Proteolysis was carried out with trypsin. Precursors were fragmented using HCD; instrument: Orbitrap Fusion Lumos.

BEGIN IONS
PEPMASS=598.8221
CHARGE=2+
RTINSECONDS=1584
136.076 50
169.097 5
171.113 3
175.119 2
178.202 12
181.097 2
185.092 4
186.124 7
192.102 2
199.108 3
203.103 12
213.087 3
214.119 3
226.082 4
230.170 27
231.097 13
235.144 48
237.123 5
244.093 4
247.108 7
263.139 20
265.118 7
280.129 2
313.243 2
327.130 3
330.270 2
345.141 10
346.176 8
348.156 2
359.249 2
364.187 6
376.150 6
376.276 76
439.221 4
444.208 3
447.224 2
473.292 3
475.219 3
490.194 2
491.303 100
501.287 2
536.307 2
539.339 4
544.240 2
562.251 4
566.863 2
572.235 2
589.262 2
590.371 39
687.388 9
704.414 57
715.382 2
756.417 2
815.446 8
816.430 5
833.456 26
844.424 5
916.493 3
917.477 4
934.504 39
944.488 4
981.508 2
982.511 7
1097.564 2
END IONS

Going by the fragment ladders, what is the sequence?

Given a precursor m/z of 598.8221 and a charge of 2+, the neutral mass equals 1195.630 Da.

Beginning at water plus a proton (19.018), read the y ions from the C-terminus:
y1 376.276: +357.258 = K(+229.16)
y2 491.303: +115.027 = D
y3 590.371: +99.068 = V
y4 704.414: +114.043 = N
y5 833.456: +129.042 = E
y6 934.504: +101.048 = T
y7 1097.564: +163.060 = Y
From the end of the y ladder to the whole peptide (MH+): 99.07 = V

The b ions, taken from the N-terminus, build up from a proton (1.007):
b2 263.139: +262.132 = a gap that fits V + Y (order open)
b3 364.187: +101.048 = T

Match: VYTENVDK[+229.1629], calculated mass 1195.629 Da.

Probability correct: 99%
What each peak is:
y2 491.303
y1 376.276
y4 704.414
immonium Y 136.076
a2 235.144
y6 934.504
y3 590.371
cleaved tag 230.170
y5 833.456
b2 263.139
int(TE) 231.097
int(TE-CO) 203.103
int(TEN) 345.141
y4-NH3 687.388
b3-H2O 346.176
y5-H2O 815.446
int(YT) 265.118
int(YT-H2O) 247.108
int(NV-CO) 186.124
b3 364.187
y5-NH3 816.430
int(YT-CO) 237.123
int(EN) 244.093
y6-NH3 917.477
int(EN-H2O) 226.082
b4-H2O 475.219
int(NV) 214.119
y6-H2O 916.493
int(TEN-H2O) 327.130
int(TE-H2O) 213.087
y2-H2O 473.292
int(TENV) 444.208
y7 1097.564
b5-H2O 589.262
y1-NH3 359.249